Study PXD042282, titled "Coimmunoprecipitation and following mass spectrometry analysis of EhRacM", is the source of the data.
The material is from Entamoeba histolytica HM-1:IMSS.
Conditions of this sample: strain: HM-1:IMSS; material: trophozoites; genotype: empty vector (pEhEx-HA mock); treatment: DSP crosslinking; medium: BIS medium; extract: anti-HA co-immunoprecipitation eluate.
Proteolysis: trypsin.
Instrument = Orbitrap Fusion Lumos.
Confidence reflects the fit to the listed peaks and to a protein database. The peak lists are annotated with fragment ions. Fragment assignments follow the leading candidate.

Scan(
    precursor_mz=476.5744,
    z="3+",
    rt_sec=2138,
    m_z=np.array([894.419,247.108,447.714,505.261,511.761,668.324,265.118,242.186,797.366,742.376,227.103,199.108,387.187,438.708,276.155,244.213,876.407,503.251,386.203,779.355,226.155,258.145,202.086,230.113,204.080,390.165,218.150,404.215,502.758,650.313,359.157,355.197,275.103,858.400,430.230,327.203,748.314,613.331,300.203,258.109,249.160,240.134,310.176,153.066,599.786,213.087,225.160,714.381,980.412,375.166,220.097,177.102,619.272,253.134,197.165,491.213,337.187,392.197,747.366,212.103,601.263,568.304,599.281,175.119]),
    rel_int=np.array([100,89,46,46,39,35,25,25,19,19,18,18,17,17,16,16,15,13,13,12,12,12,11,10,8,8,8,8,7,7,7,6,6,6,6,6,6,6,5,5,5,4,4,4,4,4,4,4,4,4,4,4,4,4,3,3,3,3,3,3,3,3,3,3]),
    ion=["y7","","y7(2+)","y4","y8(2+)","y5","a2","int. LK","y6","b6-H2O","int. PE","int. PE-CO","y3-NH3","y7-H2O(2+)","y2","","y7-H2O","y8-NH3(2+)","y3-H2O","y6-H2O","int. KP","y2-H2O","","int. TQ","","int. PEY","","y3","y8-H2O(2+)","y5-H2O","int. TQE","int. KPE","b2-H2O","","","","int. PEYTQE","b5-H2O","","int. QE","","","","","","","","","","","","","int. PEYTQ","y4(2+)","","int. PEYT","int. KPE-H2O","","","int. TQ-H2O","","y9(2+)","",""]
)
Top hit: EYLKPEYTQEK
Assignment confidence: 99%
Lower-ranked matches: none
PTMs: none; Calculated mass: 1426.6980 Da; Mass error: +2.3 ppm; Backbone bonds with an ion: 8 of 10; Measured neutral mass: 1426.701 Da